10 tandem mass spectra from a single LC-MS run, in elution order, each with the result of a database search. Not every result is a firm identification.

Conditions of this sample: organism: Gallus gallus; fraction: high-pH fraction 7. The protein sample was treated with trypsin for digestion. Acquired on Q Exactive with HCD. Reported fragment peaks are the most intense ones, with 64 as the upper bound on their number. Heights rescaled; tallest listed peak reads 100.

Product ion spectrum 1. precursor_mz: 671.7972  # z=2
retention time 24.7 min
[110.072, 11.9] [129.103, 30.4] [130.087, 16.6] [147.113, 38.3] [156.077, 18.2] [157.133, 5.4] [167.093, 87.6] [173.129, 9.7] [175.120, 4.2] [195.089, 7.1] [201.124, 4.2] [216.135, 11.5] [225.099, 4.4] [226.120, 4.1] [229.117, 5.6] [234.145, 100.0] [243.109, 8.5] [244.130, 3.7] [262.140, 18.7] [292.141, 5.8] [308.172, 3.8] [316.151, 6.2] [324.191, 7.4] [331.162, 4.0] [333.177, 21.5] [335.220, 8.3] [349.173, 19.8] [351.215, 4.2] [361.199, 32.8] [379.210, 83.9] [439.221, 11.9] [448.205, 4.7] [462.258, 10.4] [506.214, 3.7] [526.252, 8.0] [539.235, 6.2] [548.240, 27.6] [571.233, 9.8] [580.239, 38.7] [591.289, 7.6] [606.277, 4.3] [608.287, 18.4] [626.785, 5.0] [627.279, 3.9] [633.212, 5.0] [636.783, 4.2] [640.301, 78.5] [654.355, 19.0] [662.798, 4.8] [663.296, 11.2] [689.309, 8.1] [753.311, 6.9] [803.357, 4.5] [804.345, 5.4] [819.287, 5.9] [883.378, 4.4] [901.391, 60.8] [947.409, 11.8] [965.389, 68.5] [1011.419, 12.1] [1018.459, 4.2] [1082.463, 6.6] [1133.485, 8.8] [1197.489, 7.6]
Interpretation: SISDHSAETTASH (confidence 0.45); alternatively KSTTSASSSEDDK (confidence 0.10); alternatively something unlisted (confidence 0.45)
The fragments do not clearly separate these candidates.
Annotation, taking the likeliest candidate: [(110.072, "imm. H"), (156.077, "y1+"), (173.129, "a2+"), (201.124, "b2+"), (225.099, "y2-H2O+"), (243.109, "y2+"), (627.279, "b6+"), (662.798, "parent-H2O++"), (803.357, "y8+")]

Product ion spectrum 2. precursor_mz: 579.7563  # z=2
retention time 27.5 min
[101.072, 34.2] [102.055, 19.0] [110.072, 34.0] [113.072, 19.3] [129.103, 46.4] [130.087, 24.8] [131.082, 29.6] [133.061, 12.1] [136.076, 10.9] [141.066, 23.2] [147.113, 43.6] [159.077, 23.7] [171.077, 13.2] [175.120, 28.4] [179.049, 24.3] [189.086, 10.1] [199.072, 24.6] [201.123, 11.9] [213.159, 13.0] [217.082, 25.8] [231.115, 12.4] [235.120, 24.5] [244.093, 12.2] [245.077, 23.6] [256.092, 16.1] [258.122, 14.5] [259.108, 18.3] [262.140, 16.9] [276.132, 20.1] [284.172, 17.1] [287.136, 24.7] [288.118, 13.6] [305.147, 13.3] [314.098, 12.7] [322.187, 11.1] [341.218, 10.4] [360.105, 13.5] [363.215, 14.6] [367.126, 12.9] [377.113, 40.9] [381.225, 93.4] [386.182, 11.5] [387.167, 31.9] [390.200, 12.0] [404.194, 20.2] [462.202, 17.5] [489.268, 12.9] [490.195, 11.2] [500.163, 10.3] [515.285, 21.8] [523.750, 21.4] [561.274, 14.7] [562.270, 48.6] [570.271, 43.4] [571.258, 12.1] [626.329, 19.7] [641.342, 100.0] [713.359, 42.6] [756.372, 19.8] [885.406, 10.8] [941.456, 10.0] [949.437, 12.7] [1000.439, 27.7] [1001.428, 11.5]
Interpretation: GTN[+0.9840]EDPYPHK (confidence 0.99)
Intensity explained: 40%
Order not fixed by the main ion series: G1-T2, P6-Y7
Annotation: [(102.055, "imm. E"), (110.072, "imm. H"), (129.103, "y1-H2O+"), (130.087, "y1-NH3+"), (131.082, "a2+"), (136.076, "imm. Y"), (141.066, "b2-H2O+"), (147.113, "y1+"), (159.077, "b2+"), (256.092, "b3-H2O+"), (284.172, "y2+"), (360.105, "int N[+0.9840]ED"), (363.215, "y3-H2O+"), (381.225, "y3+"), (500.163, "b5-H2O+"), (641.342, "y5+"), (756.372, "y6+"), (885.406, "y7+"), (1000.439, "y8+")]

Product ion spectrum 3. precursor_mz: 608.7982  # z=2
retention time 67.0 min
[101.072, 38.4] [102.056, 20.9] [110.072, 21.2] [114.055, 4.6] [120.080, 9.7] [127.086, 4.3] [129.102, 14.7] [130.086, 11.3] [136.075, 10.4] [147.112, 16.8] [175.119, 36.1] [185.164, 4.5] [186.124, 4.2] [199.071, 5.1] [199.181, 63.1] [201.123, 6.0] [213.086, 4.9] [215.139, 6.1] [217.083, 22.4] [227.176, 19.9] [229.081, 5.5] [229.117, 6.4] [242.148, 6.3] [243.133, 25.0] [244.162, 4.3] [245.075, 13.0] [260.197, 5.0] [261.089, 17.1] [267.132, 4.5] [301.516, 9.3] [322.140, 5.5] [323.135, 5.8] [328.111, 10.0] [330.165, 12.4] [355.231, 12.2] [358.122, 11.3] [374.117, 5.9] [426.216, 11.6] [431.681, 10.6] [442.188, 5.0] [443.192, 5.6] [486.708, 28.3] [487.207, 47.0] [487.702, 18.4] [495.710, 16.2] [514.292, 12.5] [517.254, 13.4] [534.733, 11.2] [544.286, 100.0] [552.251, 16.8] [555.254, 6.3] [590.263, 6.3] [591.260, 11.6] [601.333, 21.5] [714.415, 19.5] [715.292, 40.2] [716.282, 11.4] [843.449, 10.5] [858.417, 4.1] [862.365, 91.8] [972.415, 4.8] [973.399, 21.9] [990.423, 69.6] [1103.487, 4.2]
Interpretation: LLQFC[+57.0215]ENHR (confidence 0.99)
Intensity explained: 54%
Order not fixed by the main ion series: N7-H8
Annotation: [(101.072, "imm. Q"), (102.056, "imm. E"), (110.072, "imm. H"), (120.080, "imm. F"), (175.119, "y1+"), (199.181, "a2+"), (227.176, "b2+"), (242.148, "int LQ"), (355.231, "b3+"), (426.216, "y3+"), (431.681, "y6++"), (486.708, "y7-H2O++"), (487.207, "y7-NH3++"), (495.710, "y7++"), (552.251, "y8++"), (555.254, "y4+"), (715.292, "y5+"), (862.365, "y6+"), (972.415, "y7-H2O+"), (973.399, "y7-NH3+"), (990.423, "y7+"), (1103.487, "y8+")]

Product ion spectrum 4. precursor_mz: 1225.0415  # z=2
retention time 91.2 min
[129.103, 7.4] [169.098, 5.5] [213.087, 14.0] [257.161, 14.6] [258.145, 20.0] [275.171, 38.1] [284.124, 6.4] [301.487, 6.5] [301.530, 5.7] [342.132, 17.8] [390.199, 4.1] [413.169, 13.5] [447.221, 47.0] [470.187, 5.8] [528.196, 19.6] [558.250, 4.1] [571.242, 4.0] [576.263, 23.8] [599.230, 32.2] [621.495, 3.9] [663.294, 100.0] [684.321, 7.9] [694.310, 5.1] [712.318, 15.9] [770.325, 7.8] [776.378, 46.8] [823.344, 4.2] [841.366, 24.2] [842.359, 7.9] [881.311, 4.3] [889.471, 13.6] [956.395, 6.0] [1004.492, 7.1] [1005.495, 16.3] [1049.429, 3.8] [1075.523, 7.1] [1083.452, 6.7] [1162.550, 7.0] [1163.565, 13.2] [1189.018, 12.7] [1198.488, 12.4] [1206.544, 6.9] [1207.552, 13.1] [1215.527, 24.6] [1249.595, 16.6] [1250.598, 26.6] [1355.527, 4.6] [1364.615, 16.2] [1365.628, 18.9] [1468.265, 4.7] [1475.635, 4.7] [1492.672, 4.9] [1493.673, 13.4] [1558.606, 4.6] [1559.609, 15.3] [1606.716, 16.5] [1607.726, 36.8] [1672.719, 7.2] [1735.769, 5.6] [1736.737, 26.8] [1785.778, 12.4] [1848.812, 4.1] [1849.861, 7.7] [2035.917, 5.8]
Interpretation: APDEGELENQDSSADIISEGDQK at M+2 (confidence 0.99)
Intensity explained: 82%
Organism: Gallus gallus
Order not fixed by the main ion series: A1-P2, Q22-K23
Annotation: [(129.103, "y1-H2O+"), (169.098, "b2+"), (213.087, "int PD"), (257.161, "y2-H2O+"), (258.145, "y2-NH3+"), (275.171, "y2+"), (284.124, "b3+"), (342.132, "int PDE"), (390.199, "y3+"), (413.169, "b4+"), (447.221, "y4+"), (470.187, "b5+"), (528.196, "int PDEGE"), (558.250, "y5-H2O+"), (576.263, "y5+"), (599.230, "b6+"), (663.294, "y6+"), (684.321, "a7+"), (694.310, "b7-H2O+"), (712.318, "b7+"), (776.378, "y7+"), (823.344, "b8-H2O+"), (841.366, "b8+"), (889.471, "y8+"), (1004.492, "y9+"), (1005.495, "y9+ 13C"), (1075.523, "y10+"), (1083.452, "b10+"), (1162.550, "y11+"), (1198.488, "b11+"), (1215.527, "parent-NH3++"), (1249.595, "y12+"), (1250.598, "y12+ 13C"), (1355.527, "b13-NH3+"), (1364.615, "y13+"), (1365.628, "y13+ 13C"), (1475.635, "y14-NH3+"), (1492.672, "y14+"), (1493.673, "y14+ 13C"), (1558.606, "b15+"), (1559.609, "b15+ 13C"), (1606.716, "y15+"), (1607.726, "y15+ 13C"), (1735.769, "y16+")]

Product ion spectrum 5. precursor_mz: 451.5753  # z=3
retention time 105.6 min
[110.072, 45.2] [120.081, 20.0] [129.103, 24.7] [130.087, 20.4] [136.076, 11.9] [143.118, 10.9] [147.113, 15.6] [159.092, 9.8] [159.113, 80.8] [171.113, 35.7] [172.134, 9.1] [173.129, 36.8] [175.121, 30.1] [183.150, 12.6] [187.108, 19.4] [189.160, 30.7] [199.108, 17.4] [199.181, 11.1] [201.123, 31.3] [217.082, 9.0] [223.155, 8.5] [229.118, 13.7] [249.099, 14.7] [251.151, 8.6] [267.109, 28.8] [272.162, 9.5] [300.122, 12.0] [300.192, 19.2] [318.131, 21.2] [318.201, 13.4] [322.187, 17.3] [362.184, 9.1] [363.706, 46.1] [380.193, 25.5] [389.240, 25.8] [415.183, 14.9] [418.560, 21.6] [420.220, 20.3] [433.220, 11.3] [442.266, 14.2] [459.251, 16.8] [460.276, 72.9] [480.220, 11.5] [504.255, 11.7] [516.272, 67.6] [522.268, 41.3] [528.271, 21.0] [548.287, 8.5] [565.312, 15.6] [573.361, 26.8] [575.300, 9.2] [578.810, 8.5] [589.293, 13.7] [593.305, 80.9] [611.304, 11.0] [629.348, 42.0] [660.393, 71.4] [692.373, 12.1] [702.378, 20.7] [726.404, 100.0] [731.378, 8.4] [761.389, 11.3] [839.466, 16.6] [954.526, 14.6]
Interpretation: SVEVVHIDIADR (confidence 0.55); alternatively something unlisted (confidence 0.45)
Annotation: [(110.072, "imm. H"), (159.113, "a2+"), (175.121, "y1+"), (187.108, "b2+"), (420.220, "y7++"), (575.300, "y10-NH3++"), (589.293, "y5+"), (702.378, "y6+")]

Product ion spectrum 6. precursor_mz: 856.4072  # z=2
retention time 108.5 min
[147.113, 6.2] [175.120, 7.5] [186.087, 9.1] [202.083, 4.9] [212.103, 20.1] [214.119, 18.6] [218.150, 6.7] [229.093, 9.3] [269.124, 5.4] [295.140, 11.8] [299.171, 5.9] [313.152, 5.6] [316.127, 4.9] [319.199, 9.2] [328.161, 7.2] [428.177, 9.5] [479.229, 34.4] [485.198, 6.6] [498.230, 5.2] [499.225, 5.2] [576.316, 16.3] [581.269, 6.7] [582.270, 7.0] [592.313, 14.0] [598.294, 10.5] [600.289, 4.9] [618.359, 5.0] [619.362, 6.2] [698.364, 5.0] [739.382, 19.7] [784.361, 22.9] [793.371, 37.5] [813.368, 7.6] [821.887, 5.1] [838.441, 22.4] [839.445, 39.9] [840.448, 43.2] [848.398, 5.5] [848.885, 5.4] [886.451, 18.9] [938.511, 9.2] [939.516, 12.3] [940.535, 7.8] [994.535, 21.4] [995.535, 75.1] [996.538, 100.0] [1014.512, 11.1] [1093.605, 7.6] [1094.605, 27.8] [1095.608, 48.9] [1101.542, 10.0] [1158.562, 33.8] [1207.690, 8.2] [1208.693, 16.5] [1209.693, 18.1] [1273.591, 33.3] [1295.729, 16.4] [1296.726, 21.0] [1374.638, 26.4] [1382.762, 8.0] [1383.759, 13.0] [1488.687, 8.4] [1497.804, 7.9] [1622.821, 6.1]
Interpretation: not identified

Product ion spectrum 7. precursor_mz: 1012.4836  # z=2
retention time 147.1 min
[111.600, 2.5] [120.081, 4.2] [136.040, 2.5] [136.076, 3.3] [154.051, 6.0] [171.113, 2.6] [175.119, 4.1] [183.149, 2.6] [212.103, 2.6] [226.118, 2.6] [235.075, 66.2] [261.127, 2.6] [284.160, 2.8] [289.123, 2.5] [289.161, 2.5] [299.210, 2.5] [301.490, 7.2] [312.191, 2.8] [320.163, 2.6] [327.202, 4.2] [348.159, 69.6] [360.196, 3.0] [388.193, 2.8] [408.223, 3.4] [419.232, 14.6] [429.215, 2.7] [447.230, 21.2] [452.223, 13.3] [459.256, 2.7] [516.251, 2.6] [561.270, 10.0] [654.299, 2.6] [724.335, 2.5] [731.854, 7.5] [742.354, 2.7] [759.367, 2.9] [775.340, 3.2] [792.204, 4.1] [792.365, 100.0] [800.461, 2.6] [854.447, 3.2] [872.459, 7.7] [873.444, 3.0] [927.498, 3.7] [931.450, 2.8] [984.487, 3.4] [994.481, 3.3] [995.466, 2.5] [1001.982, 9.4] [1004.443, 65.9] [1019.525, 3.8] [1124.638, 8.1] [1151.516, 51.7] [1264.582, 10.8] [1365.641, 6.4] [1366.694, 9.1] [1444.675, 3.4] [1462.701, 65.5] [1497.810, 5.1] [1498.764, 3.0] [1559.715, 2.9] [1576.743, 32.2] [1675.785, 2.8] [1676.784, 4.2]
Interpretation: SM[+15.9949]LVNPTLFPDPQDYNR at M+1 (confidence 0.99)
Intensity explained: 84%
Organism: Gallus gallus
Order not fixed by the main ion series: S1-M2, P10-D11, P12-D14
Annotation: [(120.081, "imm. F"), (136.076, "imm. Y"), (175.119, "y1+"), (212.103, "int NP"), (226.118, "int PQ"), (235.075, "b2+"), (261.127, "int M[+15.9949]L"), (284.160, "b3-CH4SO+"), (289.161, "y2+"), (312.191, "int PTL"), (320.163, "a3+"), (327.202, "int LVN"), (348.159, "b3+"), (360.196, "int M[+15.9949]LV"), (419.232, "a4+"), (429.215, "b4-H2O+"), (447.230, "b4+"), (452.223, "y3+"), (561.270, "b5+"), (731.854, "y12++"), (742.354, "b7-NH3+"), (759.367, "b7+"), (775.340, "y6-NH3+"), (792.365, "y6+"), (854.447, "b8-H2O+"), (872.459, "b8+"), (1004.443, "y8+"), (1019.525, "b9+"), (1151.516, "y9+"), (1264.582, "y10+"), (1365.641, "y11+"), (1444.675, "y12-H2O+"), (1462.701, "y12+"), (1559.715, "y13-NH3+"), (1576.743, "y13+")]

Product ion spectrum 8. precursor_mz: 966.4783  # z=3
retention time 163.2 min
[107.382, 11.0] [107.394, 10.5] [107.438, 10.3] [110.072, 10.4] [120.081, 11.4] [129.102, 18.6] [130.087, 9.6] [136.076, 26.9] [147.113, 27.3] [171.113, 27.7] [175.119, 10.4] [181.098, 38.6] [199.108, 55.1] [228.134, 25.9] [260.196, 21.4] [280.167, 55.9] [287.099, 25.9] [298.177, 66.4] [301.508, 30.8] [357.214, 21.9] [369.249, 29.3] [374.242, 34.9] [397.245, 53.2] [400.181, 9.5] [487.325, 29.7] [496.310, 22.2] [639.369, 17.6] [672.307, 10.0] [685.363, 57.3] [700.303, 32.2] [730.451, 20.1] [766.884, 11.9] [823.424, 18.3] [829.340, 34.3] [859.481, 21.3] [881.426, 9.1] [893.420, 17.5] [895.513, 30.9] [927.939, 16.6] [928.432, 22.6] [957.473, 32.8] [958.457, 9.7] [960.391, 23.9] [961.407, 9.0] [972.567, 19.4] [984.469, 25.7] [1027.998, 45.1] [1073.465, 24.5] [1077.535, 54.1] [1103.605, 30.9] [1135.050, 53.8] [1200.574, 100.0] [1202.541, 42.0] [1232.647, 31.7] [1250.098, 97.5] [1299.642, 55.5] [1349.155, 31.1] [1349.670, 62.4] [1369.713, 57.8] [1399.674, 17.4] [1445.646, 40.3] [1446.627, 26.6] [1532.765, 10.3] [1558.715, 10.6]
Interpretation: PTVVVMDVSLSMTRPVSVEGSEEYQR at M+2 (confidence 0.90)
Intensity explained: 47%
Order not fixed by the main ion series: S11-Q25
Annotation: [(136.076, "imm. Y"), (171.113, "a2+"), (175.119, "y1+"), (181.098, "b2-H2O+"), (199.108, "b2+"), (280.167, "b3-H2O+"), (298.177, "b3+"), (369.249, "a4+"), (397.245, "b4+"), (496.310, "b5+"), (823.424, "b8-H2O+"), (927.939, "y16++"), (984.469, "y17++"), (1027.998, "y18++"), (1077.535, "y19++"), (1135.050, "y20++"), (1200.574, "y21++"), (1250.098, "y22++"), (1299.642, "y23++"), (1349.155, "y24++"), (1399.674, "y25++")]

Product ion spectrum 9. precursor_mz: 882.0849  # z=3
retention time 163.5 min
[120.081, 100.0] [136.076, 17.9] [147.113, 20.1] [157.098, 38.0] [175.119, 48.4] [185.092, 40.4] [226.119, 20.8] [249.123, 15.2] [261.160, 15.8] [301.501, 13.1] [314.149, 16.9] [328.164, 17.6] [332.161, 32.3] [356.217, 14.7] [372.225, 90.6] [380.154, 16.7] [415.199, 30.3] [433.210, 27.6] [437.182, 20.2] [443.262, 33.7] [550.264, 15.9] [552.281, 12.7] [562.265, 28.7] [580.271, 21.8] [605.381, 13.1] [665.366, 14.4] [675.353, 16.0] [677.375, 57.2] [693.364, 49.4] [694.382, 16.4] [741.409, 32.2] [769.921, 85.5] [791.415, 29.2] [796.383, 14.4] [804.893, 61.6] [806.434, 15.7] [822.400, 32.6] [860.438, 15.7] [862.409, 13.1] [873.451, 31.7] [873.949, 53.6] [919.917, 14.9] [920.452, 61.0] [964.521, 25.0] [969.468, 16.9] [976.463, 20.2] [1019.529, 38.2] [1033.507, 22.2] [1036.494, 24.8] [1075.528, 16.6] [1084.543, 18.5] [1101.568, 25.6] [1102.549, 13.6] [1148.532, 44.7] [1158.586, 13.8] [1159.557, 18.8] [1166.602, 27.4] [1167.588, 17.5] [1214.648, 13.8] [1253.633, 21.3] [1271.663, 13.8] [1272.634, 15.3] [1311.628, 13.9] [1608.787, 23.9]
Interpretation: SPFTFIIDDPSGNSFVENPHAPQK (confidence 0.90)
Intensity explained: 58%
Organism: Gallus gallus
Cleavage: one end was not made by the enzyme
Order not fixed by the main ion series: S1-P2, P10-N13, P19-H20, P22-Q23
Annotation: [(120.081, "imm. F"), (147.113, "y1+"), (157.098, "a2+"), (185.092, "b2+"), (226.119, "int PQ"), (249.123, "int FT"), (261.160, "int FI"), (314.149, "b3-H2O+"), (332.161, "b3+"), (372.225, "y3+"), (415.199, "b4-H2O+"), (433.210, "b4+"), (443.262, "y4+"), (552.281, "a5+"), (562.265, "b5-H2O+"), (580.271, "b5+"), (665.366, "a6+"), (675.353, "b6-H2O+"), (677.375, "y6+"), (693.364, "b6+"), (791.415, "y7+"), (796.383, "y15-NH3++"), (804.893, "y15++"), (862.409, "y16++"), (919.917, "y17++"), (920.452, "y8+"), (976.463, "y18++"), (1019.529, "y9+"), (1036.494, "b9+"), (1166.602, "y10+"), (1253.633, "y11+"), (1608.787, "y15+")]

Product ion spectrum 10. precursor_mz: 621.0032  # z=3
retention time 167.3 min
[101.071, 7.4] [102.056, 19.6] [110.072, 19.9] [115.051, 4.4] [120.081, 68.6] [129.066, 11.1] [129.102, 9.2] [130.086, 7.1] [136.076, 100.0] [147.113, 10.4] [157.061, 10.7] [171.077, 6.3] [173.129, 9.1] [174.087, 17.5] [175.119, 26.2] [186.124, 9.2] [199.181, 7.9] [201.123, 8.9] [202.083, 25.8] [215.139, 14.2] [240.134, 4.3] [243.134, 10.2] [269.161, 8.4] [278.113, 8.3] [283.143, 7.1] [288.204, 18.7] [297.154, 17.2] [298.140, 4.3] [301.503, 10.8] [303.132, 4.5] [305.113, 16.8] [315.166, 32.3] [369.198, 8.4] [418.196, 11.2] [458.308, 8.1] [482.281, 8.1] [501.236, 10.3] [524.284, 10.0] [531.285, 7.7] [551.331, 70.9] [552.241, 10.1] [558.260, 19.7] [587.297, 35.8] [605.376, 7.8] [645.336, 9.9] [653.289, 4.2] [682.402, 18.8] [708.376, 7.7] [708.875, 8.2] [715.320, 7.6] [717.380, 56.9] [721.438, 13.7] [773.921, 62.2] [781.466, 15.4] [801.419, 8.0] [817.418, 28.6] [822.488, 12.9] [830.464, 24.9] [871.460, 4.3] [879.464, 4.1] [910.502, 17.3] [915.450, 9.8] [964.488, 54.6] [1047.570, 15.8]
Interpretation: NSLLGSLEHEVSILH[+57.0215]R (confidence 0.90)
Intensity explained: 37%
Order not fixed by the main ion series: N1-S2, G5-E8, S12-I13
Annotation: [(102.056, "imm. E"), (110.072, "imm. H"), (174.087, "a2+"), (175.119, "y1+"), (202.083, "b2+"), (297.154, "b3-H2O+"), (298.140, "b3-NH3+"), (315.166, "b3+"), (369.198, "y2+"), (482.281, "y3+"), (524.284, "y8++"), (682.402, "y5+"), (708.376, "y12-H2O++"), (708.875, "y12-NH3++"), (717.380, "y12++"), (773.921, "y13++"), (781.466, "y6+"), (830.464, "y14++"), (910.502, "y7+"), (1047.570, "y8+")]